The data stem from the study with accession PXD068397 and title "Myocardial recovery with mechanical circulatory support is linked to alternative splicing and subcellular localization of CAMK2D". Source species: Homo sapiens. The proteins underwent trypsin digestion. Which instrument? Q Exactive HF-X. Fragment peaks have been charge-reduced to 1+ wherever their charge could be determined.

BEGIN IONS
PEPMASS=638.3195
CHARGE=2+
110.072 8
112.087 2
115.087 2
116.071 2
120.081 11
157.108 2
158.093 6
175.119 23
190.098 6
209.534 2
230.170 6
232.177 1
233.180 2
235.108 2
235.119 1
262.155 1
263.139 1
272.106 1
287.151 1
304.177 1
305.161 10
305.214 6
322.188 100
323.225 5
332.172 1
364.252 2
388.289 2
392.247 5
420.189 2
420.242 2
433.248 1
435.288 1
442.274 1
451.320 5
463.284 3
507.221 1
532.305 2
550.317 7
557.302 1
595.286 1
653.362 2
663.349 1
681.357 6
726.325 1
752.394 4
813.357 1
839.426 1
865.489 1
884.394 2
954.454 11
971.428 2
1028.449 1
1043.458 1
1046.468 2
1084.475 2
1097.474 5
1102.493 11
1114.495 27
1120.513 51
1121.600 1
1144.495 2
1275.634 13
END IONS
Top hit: (tmtpro)-SASMASDFR, 99%
Formula: C47[13C]7H87N13[15N]2O18S | Mass error: -0.4 ppm | Share of listed intensity explained: 58% | Cleavages seen: 8 of 8
Interpreted peaks: 175.119 is y1 | 322.188 is y2 | 595.286 is y5 | 726.325 is y6 | 813.357 is y7 | 884.394 is y8 | 392.247 is b1 | 463.284 is b2 | 550.317 is b3 | 681.357 is b4 | 752.394 is b5 | 839.426 is b6 | 954.454 is b7 | 157.108 is y1-H2O | 158.093 is y1-NH3 | 304.177 is y2-H2O | 305.161 is y2-NH3 | 420.189 is y3-NH3 | 507.221 is y4-NH3 | 532.305 is b3-H2O | 663.349 is b4-H2O | 364.252 is a1 | 435.288 is a2 | 653.362 is a4 | 1275.634 is precursor | 112.087 is imm R-NH3 | 120.081 is imm F | 305.214 is cleaved tag